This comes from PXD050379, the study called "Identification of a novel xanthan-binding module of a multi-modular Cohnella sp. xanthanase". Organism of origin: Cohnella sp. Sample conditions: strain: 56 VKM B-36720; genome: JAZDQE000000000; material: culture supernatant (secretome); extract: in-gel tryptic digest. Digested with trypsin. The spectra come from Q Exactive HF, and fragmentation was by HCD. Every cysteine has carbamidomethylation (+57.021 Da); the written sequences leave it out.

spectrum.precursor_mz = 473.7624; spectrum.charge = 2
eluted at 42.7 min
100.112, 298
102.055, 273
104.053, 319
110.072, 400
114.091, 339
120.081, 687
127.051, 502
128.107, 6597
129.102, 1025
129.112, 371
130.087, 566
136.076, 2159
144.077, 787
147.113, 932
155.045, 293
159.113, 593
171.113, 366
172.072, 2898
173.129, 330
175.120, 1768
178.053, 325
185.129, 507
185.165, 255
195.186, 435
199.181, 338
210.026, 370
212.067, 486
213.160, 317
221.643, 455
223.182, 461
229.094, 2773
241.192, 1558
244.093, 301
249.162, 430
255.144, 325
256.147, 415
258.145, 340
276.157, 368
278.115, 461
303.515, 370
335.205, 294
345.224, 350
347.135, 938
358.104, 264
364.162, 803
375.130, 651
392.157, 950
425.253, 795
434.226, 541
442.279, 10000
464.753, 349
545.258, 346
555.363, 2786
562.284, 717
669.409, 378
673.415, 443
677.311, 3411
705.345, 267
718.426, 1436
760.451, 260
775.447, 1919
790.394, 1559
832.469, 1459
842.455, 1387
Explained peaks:
- y4, 442.28
- b2, 172.07
- y5, 555.36
- b3, 229.09
- Y immonium, 136.08
- y7, 775.45
- y1, 175.12
- y8, 832.47
- y6, 718.43
- b4, 392.16
- a4, 364.16
- y4-NH3, 425.25
- a2, 144.08
- b4-NH3, 375.13
- b3-NH3, 212.07
- int(GGY), 278.12
- y4^2+, 221.64
- R immonium, 129.11
- int(GI), 171.11
- y3, 345.22
- p-H2O^2+, 464.75
- b2-NH3, 155.05
Plausible peptides: {"NGGYIPGIR": "99%"}
PTMs: none
Bond coverage: 7 of 8
Measured neutral mass: 945.510 Da